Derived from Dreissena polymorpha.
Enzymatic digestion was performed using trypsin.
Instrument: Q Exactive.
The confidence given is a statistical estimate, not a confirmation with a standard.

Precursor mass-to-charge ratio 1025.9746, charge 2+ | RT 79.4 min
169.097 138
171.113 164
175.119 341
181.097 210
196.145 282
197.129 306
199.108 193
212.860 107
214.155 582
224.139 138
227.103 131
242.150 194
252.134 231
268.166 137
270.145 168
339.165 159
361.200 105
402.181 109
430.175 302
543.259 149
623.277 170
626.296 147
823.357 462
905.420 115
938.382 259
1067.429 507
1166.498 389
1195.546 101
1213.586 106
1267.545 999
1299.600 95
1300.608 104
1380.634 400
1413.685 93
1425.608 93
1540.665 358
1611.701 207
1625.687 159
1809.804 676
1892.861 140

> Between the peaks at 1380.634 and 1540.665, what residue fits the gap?
The residue matching the gap of 160.031 is cysteine (C) with carbamidomethylation, residue mass 160.031.

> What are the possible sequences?
QIPTAC[Carbamidomethyl]ITVEDAEMMWR (0.99)

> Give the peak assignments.
175.119 [y(1)] | 361.200 [y(2)] | 623.277 [y(4)] | 823.357 [y(6)] | 938.382 [y(7)] | 1067.429 [y(8)] | 1166.498 [y(9)] | 1267.545 [y(10)] | 1380.634 [y(11)] | 1540.665 [y(12)] | 1611.701 [y(13)] | 1809.804 [y(15)] | 905.420 [y(15)^2] | 242.150 [b(2)] | 224.139 [b(2)-18] | 214.155 [a(2)] | 171.113 [internal-PT-28] | 181.097 [internal-PT-18] | 199.108 [internal-PT] | 252.134 [internal-PTA-18] | 270.145 [internal-PTA] | 430.175 [internal-PTAC[Carbamidomethyl]] | 543.259 [internal-PTAC[Carbamidomethyl]I]

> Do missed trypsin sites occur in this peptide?
No site was missed.

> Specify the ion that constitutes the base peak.
The signal at m/z 1267.545 is annotated y(10): the last 10 residues (TVEDAEMMWR), charge 1+.

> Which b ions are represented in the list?
b2.